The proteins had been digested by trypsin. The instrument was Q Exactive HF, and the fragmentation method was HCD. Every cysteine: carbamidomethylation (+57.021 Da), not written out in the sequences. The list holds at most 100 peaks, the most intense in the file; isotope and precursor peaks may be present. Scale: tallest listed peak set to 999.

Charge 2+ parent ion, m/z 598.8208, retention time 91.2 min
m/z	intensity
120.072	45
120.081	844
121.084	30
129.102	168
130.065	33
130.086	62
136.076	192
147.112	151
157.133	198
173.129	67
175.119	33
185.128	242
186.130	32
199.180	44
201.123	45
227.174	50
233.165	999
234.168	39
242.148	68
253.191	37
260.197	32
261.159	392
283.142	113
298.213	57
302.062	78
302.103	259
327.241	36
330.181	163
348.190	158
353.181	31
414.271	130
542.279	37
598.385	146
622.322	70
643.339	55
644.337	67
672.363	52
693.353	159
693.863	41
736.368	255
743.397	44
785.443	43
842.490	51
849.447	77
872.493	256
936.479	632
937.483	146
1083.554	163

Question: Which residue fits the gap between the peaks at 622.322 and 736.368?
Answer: The peaks are 114.046 apart, matching asparagine (N) with residue mass 114.043.

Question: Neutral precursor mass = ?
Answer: Applying (m/z − 1.00728) × 2 yields 1195.627 Da.

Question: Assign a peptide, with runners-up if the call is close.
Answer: LFSINTM[+15.9949]LNK - 99%

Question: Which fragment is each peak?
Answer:
147.112 → y1
622.322 → y5
736.368 → y6
849.447 → y7
1083.554 → y9
542.279 → y9(2+)
261.159 → b2
348.190 → b3
936.479 → b8
129.102 → y1-18
130.086 → y1-17
672.363 → y6-64
330.181 → b3-18
233.165 → a2
173.129 → SI-28 internal
201.123 → SI internal
120.081 → immonium F
121.084 → immonium F+i
234.168 → a2+i
937.483 → b8+i

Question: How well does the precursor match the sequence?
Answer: The expected m/z is 598.8208, making the error 0.0 ppm.